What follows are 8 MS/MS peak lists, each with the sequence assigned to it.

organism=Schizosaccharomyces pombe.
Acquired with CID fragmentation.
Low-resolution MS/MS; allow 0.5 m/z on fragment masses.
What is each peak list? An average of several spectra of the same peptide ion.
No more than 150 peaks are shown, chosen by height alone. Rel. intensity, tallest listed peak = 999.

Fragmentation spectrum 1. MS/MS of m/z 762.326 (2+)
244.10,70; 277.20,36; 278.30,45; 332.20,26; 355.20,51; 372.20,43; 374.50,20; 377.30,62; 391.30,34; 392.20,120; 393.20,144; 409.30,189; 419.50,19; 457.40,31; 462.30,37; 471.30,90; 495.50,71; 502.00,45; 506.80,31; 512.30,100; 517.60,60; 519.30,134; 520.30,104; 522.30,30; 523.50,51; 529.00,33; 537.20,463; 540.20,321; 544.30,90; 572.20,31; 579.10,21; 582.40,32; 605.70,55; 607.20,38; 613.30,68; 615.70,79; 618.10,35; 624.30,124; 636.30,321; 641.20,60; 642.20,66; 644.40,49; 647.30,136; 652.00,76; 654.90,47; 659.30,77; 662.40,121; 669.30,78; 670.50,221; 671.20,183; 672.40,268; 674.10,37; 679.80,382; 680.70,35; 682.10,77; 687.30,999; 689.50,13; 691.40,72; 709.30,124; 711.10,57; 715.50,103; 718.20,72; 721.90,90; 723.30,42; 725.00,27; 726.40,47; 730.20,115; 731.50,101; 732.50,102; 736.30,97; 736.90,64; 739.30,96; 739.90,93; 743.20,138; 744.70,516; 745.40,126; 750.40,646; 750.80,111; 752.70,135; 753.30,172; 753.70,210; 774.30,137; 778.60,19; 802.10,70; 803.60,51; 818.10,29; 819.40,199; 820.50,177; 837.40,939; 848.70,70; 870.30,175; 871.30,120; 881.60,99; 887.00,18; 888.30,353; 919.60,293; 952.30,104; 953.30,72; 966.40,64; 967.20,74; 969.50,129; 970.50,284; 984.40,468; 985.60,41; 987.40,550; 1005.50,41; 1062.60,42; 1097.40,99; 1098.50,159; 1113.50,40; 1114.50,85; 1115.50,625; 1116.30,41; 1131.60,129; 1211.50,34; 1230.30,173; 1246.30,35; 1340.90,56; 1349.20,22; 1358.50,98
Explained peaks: 277.20 y2-NH3, 392.20 y3-NH3, 393.20 b3, 409.30 y3, 512.30 a4, 519.30 y4-H2O, 522.30 b4-H2O, 537.20 y4, 540.20 b4, 636.30 y5, 659.30 a5, 669.30 b5-H2O, 687.30 b5, 750.40 y6, 753.30 prec-H2O^2, 774.30 b6, 819.40 y7-H2O, 837.40 y7, 870.30 b7-H2O, 888.30 b7, 966.40 y8-H2O, 969.50 b8-H2O, 984.40 y8, 985.60 y8 13C, 987.40 b8, 1097.40 b9-H2O, 1098.50 b9-NH3, 1113.50 y9-H2O, 1114.50 y9-NH3, 1115.50 b9, 1116.30 b9 13C, 1131.60 y9, 1358.50 b11
Candidate peptides:
- YNDFFSNVQDQF, very strong, 99%
Source protein: Cytochrome c oxidase subunit 6, mitochondrial (cox6, Q9UTF6)

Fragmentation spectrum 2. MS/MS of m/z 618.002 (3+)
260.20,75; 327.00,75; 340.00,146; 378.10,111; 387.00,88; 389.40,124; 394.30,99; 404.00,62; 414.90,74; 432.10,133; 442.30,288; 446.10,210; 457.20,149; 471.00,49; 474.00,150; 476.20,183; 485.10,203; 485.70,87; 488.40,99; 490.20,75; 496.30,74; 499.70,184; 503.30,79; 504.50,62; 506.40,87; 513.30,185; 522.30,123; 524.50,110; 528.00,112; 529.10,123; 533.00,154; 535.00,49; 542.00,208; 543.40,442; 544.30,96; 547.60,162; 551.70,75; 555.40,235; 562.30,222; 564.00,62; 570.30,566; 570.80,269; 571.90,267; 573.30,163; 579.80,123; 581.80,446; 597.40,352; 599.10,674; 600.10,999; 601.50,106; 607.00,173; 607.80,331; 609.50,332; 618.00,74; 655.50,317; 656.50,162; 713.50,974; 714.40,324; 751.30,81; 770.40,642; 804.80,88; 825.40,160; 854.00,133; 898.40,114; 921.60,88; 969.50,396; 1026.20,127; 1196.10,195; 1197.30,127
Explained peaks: 260.20 y2, 394.30 b3, 442.30 y9^2, 446.10 y4, 476.20 b8-H2O^2, 485.10 b8^2, 542.00 b9^2, 543.40 y5, 544.30 y5 13C, 551.70 y11^2, 570.30 b10^2, 599.10 b11^2, 607.80 y12^2, 655.50 b12^2, 713.50 y7, 714.40 y7 13C, 751.30 b6, 770.40 y8, 898.40 b7, 969.50 b8
Candidate peptides:
- YVMEDLFAIGGIPSVLK, very strong, 99%
Source protein: Dihydroxy-acid dehydratase, mitochondrial (SPAC17G8.06c, Q10318)

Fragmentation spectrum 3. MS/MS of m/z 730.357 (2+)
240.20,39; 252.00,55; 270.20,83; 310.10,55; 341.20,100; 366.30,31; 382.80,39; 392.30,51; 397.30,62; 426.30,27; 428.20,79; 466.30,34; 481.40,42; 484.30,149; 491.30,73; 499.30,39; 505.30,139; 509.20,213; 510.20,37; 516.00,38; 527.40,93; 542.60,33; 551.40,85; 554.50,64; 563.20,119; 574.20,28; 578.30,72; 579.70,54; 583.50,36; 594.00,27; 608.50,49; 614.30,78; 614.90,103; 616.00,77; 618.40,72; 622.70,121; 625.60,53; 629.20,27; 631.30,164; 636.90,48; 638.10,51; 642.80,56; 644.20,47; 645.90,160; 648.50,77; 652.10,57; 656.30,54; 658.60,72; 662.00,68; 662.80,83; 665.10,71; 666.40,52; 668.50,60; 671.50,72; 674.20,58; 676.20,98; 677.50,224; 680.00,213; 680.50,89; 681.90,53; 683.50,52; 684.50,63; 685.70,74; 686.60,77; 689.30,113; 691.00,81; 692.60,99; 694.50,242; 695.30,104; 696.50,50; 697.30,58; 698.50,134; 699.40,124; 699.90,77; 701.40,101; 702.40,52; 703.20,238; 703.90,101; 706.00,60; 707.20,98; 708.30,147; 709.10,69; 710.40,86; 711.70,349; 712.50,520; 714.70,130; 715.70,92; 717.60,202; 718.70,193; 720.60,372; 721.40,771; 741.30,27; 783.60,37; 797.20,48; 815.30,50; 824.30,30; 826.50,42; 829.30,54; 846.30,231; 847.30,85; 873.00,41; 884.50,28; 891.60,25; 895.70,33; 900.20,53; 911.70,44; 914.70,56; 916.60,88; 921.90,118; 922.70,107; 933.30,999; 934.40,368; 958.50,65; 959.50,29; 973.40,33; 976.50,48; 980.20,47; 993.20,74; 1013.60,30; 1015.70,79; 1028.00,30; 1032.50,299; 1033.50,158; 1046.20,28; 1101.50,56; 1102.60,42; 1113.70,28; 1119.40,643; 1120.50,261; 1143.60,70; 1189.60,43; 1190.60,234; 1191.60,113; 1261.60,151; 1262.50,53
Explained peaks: 270.20 b3, 310.10 y2, 341.20 b4, 397.30 y3, 428.20 b5, 484.30 y4, 499.30 a6, 509.20 b6-H2O, 510.20 b6-H2O 13C, 527.40 b6, 631.30 y5, 680.00 y13^2, 710.40 b8-H2O, 721.40 prec-H2O^2, 846.30 y7, 847.30 y7 13C, 933.30 y8, 934.40 y8 13C, 958.50 b10-H2O, 976.50 b10, 1032.50 y9, 1033.50 y9 13C, 1101.50 y10-H2O, 1119.40 y10, 1120.50 y10 13C, 1190.60 y11, 1191.60 y11 13C, 1261.60 y12, 1262.50 y12 13C
Candidate peptides:
- TPAASVSNTFSSYK, very strong, 99%
Source protein: tRNA nucleotidyltransferase cca2 (cca2, Q9Y7U9)

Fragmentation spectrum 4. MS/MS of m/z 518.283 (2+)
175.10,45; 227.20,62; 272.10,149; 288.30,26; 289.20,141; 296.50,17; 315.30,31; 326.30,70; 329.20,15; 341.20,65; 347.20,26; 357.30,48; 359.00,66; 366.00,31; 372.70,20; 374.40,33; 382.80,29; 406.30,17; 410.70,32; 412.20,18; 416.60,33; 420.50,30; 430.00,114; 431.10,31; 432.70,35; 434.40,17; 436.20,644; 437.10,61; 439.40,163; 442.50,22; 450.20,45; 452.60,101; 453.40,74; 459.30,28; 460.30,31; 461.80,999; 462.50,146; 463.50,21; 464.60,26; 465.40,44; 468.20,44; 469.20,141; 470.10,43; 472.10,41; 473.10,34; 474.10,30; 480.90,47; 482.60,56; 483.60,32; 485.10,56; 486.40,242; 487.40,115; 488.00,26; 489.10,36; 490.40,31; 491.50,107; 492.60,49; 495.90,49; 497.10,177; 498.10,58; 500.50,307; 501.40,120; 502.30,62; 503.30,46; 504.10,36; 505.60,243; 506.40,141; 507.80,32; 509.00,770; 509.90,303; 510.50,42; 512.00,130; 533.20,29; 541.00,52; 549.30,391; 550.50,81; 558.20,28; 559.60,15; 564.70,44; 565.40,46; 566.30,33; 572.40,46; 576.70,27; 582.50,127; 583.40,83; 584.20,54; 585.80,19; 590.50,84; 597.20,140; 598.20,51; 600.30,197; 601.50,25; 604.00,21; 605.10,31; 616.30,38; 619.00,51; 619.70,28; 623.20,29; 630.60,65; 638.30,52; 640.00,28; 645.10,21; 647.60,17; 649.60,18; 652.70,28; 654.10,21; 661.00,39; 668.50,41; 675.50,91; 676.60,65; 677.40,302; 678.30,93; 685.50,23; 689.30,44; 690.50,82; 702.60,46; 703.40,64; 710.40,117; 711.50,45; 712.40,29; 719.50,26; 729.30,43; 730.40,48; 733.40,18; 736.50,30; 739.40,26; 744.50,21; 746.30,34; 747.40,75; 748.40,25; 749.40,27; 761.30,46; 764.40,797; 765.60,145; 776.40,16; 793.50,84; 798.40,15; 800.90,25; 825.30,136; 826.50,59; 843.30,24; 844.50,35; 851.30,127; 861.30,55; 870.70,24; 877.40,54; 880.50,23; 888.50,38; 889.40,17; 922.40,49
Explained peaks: 175.10 y1, 272.10 b3, 289.20 y2, 341.20 b4-H2O, 436.20 y3, 437.10 y3 13C, 439.40 y7^2, 469.20 b5-H2O, 470.10 b5-H2O 13C, 509.00 prec-H2O^2, 549.30 y4, 600.30 b6, 677.40 y5, 678.30 y5 13C, 730.40 b7-NH3, 764.40 y6, 765.60 y6 13C
Candidate peptides:
- TGLSQIFNR, very strong, 99%
Source protein: Uncharacterized serine-rich protein C2F12.03c (SPBC2F12.03c, O14338)

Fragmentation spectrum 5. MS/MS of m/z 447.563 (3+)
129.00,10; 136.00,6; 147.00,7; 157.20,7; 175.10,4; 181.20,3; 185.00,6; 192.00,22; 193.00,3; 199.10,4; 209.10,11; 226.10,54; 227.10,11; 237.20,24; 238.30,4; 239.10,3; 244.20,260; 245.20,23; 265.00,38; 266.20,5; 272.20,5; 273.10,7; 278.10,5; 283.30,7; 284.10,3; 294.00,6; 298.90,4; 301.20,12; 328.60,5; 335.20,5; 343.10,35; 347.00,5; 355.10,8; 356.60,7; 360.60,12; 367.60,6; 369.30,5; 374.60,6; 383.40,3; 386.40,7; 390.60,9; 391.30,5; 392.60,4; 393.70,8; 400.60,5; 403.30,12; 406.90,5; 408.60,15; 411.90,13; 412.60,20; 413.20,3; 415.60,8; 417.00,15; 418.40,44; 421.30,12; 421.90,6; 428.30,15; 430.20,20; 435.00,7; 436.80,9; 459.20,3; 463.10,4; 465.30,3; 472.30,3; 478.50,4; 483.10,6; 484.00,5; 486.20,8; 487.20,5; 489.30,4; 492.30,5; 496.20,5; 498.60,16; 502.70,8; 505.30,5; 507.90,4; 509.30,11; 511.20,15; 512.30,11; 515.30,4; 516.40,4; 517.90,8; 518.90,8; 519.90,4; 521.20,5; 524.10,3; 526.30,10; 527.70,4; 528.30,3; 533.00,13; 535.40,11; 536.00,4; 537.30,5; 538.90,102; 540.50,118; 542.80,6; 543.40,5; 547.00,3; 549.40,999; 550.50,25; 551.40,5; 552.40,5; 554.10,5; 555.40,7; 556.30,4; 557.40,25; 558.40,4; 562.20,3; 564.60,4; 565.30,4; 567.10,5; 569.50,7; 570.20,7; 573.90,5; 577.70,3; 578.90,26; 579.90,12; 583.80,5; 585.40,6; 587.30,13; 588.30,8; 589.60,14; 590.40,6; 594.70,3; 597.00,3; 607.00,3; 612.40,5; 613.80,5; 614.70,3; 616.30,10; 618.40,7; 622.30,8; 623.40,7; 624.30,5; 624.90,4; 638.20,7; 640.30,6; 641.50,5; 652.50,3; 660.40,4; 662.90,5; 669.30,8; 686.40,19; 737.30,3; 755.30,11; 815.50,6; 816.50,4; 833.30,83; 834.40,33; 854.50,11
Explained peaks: 226.10 y2-H2O, 237.20 a2, 244.20 y2, 265.00 b2, 538.90 y9^2, 540.50 b9-H2O^2, 549.40 b9^2
Candidate peptides:
- YTFVEDVKDPK, very strong, 99%
Source protein: T-complex protein 1 subunit zeta (cct6, O94515)

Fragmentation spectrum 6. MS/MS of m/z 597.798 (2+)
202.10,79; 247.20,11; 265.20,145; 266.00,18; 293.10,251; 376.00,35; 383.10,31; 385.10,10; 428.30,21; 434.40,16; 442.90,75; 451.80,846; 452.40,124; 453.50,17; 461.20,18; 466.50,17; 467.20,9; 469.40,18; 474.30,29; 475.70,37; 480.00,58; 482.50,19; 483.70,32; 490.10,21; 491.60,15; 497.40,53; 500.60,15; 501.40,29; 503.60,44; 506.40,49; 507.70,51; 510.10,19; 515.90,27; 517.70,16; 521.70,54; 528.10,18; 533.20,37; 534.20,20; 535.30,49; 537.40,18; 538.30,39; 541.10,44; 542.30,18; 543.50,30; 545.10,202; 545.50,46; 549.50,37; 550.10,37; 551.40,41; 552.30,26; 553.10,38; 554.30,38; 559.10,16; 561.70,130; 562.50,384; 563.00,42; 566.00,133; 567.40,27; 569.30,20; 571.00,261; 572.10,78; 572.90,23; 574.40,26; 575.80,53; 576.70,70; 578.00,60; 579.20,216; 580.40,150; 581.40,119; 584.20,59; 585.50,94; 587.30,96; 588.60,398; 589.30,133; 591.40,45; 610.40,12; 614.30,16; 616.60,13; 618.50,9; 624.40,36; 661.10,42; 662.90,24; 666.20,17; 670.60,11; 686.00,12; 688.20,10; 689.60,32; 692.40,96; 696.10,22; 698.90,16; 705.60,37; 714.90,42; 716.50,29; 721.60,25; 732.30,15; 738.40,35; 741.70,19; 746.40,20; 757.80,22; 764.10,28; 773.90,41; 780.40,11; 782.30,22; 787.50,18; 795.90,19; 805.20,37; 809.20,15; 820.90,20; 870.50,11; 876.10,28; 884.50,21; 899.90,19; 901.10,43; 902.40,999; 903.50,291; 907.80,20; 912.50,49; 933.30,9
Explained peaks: 265.20 a2, 293.10 b2, 451.80 y8^2, 588.60 prec-H2O^2, 591.40 y5, 692.40 y6, 884.50 y8-H2O, 902.40 y8, 903.50 y8 13C
Candidate peptides:
- YEPLTSEVEK, strong, 95%
Source protein: GTPase-activating protein (gap1, P33277)

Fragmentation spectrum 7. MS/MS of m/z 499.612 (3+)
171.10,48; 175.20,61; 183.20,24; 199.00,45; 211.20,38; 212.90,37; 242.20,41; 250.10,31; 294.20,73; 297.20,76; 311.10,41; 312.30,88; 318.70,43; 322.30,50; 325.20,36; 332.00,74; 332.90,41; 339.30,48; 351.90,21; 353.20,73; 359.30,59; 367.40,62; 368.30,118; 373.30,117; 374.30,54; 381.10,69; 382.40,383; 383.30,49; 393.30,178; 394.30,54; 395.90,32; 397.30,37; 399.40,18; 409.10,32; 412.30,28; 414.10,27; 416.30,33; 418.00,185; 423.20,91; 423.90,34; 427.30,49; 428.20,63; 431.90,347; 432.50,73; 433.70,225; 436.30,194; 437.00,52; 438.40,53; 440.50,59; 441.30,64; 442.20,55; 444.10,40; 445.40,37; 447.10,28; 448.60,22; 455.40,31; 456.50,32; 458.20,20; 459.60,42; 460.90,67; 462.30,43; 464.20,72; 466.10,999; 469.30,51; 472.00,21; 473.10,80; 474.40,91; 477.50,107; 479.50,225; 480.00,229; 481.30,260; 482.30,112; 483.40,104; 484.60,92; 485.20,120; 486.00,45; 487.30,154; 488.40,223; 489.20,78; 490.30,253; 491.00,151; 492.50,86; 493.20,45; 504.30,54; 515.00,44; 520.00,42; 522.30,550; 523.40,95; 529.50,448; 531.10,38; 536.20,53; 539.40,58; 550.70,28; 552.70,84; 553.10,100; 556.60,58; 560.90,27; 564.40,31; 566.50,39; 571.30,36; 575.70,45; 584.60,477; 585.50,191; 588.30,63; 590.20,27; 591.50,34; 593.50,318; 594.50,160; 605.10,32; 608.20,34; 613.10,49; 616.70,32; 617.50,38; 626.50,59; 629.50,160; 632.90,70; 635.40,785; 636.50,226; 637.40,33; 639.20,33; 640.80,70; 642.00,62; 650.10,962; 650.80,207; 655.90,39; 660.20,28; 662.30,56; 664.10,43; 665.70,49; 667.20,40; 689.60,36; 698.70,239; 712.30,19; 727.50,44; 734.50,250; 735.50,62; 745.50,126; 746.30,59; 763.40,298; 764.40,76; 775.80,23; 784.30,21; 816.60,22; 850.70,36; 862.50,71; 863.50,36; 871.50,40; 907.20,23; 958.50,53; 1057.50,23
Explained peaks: 175.20 y1, 312.30 b3, 322.30 y2, 373.30 b7-H2O^2, 382.40 b7^2, 393.30 y3, 394.30 y3 13C, 431.90 b8^2, 433.70 y11^3, 436.30 y7^2, 466.10 y12^3, 480.00 y8^2 or b9-NH3^2, 488.40 b9^2, 522.30 y4, 523.40 y4 13C, 529.50 y9^2, 539.40 b5, 553.10 b10^2, 584.60 y10-H2O^2, 593.50 y10^2, 635.40 y5, 636.50 y5 13C, 650.10 y11^2, 698.70 y12^2, 734.50 y6, 735.50 y6 13C, 763.40 b7, 764.40 b7 13C, 862.50 b8, 863.50 b8 13C, 871.50 y7
Candidate peptides:
- TPLQVSHVLEAFR, very strong, 99%
Source protein: SAGA complex subunit Spt3 (spt3, O14311)

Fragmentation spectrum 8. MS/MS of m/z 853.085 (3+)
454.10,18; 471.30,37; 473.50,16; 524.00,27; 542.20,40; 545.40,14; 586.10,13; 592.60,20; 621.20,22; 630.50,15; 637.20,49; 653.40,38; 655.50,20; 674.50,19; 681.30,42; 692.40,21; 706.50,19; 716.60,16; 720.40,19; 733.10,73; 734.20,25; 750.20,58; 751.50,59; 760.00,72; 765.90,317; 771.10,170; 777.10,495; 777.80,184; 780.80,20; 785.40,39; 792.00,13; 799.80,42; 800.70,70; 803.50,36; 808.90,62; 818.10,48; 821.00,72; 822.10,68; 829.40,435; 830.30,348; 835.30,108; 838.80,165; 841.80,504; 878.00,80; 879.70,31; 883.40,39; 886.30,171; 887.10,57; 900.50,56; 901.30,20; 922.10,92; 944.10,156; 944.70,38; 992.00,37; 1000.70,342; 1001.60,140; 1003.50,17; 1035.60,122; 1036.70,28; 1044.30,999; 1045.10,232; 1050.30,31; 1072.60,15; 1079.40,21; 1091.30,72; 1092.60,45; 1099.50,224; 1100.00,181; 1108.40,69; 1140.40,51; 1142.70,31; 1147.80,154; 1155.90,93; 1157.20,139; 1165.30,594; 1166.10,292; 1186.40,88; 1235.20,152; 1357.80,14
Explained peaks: 751.50 y13^2, 777.10 y21^3, 829.40 y15^2, 883.40 b8-NH3, 886.30 y16^2, 900.50 b8, 1000.70 y18^2 or y8, 1035.60 b19^2, 1044.30 y19^2, 1099.50 y20-NH3^2 or y20-H2O^2, 1165.30 y21^2, 1186.40 y10
Candidate peptides:
- VENQSNDIGVDTVDAFDHLLLDK, strong, 90%
Source protein: Uncharacterized helicase C15C4.05 (SPBC15C4.05, O60114)